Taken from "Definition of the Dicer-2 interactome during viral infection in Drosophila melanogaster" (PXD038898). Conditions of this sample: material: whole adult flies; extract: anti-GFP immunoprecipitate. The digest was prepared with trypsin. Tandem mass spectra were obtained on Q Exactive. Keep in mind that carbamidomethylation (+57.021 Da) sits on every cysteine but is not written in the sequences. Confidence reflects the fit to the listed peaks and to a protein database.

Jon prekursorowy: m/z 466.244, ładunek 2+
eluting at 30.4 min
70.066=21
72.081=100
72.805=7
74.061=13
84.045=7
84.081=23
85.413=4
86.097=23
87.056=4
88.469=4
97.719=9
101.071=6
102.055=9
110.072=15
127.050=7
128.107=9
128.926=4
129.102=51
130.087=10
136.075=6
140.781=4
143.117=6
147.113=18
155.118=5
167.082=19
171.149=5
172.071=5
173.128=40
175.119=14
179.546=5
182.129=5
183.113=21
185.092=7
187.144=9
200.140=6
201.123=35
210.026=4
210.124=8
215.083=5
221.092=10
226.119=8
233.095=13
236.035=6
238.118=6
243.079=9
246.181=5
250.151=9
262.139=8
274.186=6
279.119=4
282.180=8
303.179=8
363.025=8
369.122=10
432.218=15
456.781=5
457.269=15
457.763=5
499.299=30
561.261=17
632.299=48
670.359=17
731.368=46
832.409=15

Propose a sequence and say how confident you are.
VTVAEEGAR
Estimated probability: 99%
Close rivals: -

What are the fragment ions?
{"imm V": 72.08, "imm T": 74.06, "imm E-H2O": 84.05, "imm E": 102.06, "a2": 173.13, "y1": 175.12, "b2-H2O": 183.11, "b2": 201.12, "b3-H2O": 282.18, "y3": 303.18, "y4": 432.22, "y5": 561.26, "y6": 632.30, "y7": 731.37, "y8": 832.41}

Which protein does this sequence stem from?
Phosphate carrier protein, mitochondrial (Mpcp2, Q9XZE4), residues 106 to 114.

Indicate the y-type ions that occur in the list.
y1, y3, y4, y5, y6, y7 and y8.